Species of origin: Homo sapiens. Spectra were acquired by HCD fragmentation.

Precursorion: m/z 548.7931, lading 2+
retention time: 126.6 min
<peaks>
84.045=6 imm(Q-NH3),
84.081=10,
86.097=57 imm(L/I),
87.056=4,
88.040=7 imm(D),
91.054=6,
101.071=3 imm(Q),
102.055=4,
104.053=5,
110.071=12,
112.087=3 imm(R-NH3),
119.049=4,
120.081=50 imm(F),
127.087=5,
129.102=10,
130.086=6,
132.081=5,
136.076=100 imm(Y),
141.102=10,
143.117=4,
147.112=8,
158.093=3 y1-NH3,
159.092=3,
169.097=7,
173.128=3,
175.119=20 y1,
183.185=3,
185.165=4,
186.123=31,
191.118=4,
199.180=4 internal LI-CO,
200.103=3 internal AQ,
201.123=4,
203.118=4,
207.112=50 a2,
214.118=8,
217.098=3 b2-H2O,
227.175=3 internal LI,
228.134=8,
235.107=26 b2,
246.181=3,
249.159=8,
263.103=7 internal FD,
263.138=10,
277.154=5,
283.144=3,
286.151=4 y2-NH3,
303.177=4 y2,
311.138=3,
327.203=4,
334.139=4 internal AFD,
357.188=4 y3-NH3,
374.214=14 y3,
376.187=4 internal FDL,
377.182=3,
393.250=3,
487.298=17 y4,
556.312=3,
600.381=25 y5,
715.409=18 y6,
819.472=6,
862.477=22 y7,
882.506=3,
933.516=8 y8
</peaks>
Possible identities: {"YAFDLIAQR": 0.99}
Modifications: none | Formula: C51H77N13O14 | Monoisotopic mass: 1095.5713 Da | Matched intensity: 67% | Protein's organism: Homo sapiens | Precursor neutral mass: 1095.572 Da | Residues whose order the peaks leave open: none